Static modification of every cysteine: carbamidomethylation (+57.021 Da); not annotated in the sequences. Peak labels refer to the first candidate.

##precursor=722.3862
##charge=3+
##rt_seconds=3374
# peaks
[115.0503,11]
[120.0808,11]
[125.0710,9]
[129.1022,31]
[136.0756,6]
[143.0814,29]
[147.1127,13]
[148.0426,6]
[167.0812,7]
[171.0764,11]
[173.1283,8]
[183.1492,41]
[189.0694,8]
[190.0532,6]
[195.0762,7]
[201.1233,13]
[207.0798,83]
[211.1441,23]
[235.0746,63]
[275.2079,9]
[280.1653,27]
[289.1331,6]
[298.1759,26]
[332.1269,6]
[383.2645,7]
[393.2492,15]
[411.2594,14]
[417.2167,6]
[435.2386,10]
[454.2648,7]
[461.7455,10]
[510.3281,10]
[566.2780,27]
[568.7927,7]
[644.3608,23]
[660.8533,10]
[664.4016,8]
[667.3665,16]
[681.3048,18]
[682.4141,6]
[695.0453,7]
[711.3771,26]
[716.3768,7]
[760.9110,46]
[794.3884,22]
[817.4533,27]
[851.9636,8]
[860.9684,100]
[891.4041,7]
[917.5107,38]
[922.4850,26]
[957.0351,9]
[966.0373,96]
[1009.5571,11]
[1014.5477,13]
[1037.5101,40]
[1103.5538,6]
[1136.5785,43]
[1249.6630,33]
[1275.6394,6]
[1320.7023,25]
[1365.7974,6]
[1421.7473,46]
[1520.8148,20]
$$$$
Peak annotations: [(147.1127, "y1 +K"), (275.2079, "y2 +K"), (435.2386, "y3 +C"), (566.2780, "y4 +M"), (681.3048, "y5 +D"), (794.3884, "y6 +I"), (922.4850, "y7 +K"), (461.7455, "y7++"), (1037.5101, "y8 +D"), (1136.5785, "y9 +V"), (568.7927, "y9++"), (1249.6630, "y10 +L"), (1320.7023, "y11 +A"), (660.8533, "y11++"), (1421.7473, "y12 +T"), (711.3771, "y12++"), (1520.8148, "y13 +V"), (760.9110, "y13++"), (817.4533, "y14++ +I"), (860.9684, "y15++ +S"), (917.5107, "y16++ +L"), (966.0373, "y17++ +P"), (644.3608, "y17+++"), (1009.5571, "y18++ +S"), (235.0746, "b2 +M[Oxidation]S"), (332.1269, "b3 +P"), (129.1022, "y1-H2O"), (851.9636, "y15-H2O++"), (957.0351, "y17-H2O++"), (171.0764, "b2-CH4SO"), (207.0798, "a2"), (716.3768, "precursor-H2O+++"), (173.1283, "internal LS-CO"), (183.1492, "internal PL-CO"), (201.1233, "internal LS"), (211.1441, "internal PL"), (280.1653, "internal SPL-H2O"), (289.1331, "internal CK"), (298.1759, "internal SPL"), (411.2594, "internal PLSI"), (510.3281, "internal PLSIV")]
Possible peptides:
1. M[Oxidation]SPLSIVTALVDKIDMCKK [confident, 99%]
Bonds covered: 18 of 18
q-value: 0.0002
Observed mass: 2164.137 Da
Order not shown by the fragments: none

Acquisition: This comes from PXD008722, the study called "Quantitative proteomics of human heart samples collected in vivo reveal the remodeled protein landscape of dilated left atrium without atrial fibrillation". The sample is from Homo sapiens. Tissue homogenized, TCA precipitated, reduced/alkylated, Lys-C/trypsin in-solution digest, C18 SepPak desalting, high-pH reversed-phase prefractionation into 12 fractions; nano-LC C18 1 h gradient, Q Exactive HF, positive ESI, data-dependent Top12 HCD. The sample: material: right atrium biopsy; clinical group: mitral valve regurgitation; fraction: 7. Enzyme used for proteolysis: trypsin. Ions fragmented via HCD.